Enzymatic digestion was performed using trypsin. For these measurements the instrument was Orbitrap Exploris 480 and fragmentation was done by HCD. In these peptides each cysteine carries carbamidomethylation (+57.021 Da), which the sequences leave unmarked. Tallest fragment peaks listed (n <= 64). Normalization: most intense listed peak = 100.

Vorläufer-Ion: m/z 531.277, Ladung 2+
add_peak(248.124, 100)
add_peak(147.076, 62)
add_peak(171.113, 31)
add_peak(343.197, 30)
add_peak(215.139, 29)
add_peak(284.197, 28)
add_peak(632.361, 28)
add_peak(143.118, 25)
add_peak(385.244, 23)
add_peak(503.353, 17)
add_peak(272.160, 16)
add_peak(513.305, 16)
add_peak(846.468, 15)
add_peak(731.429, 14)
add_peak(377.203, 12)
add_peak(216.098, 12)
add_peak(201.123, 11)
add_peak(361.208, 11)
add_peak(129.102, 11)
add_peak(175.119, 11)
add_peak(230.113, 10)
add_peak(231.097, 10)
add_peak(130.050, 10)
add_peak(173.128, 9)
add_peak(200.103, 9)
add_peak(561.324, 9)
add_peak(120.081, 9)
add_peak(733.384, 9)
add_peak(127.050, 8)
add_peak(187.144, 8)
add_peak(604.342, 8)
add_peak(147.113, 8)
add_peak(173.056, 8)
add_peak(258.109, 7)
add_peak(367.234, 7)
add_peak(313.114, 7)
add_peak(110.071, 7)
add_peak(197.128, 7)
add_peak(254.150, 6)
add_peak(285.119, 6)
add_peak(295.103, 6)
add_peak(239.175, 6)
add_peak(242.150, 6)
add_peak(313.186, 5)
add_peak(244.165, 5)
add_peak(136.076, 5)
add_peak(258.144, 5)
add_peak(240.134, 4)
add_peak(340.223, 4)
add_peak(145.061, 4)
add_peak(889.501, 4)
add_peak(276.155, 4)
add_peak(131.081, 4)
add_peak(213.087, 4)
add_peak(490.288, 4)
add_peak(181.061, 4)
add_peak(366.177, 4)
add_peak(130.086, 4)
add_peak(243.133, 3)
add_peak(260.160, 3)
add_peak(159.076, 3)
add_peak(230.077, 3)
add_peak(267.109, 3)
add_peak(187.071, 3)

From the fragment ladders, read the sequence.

The neutral mass of the precursor (m/z 531.277, 2+) is 1060.539 Da.

y ladder from the C-terminus, baseline water + proton = 19.018:
y1 147.113: +128.095 = K
y2 276.155: +129.042 = E
y3 377.203: +101.048 = T
y4 490.288: +113.085 = L/I
y5 561.324: +71.036 = A
y6 632.361: +71.037 = A
y7 731.429: +99.068 = V
y9 889.501: +158.072 = a gap, perhaps A + S, or G + T
Going from the last y ion to the whole peptide (MH+): 172.05 = a gap, perhaps D + G

b series, N-terminal residue first, counted from a proton (1.007):
b2 173.056: +172.049 = a gap, perhaps D + G
b3 230.077: +57.021 = G

The complement of y 731.429 lies 101.05 from b 230.077: T

Partial sequence: <gap 172.049>GTVAALTEK. L = Leu or Ile.

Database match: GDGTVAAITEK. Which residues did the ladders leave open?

172.049 Da is GD, whose residues add up to 172.048.
Whole peptide: calculated 1060.540 Da, measured 1060.539.

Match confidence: confident, 99%
What each peak is: 147.113 (y1 +K), 276.155 (y2 +E), 377.203 (y3 +T), 490.288 (y4 +I), 561.324 (y5 +A), 632.361 (y6 +A), 731.429 (y7 +V), 889.501 (y9 +GT), 173.056 (b2 +GD), 230.077 (b3 +G), 129.102 (y1-H2O), 130.086 (y1-NH3), 258.144 (y2-H2O), 272.160 (y5-H2O^2), 313.114 (b4-H2O), 145.061 (a2)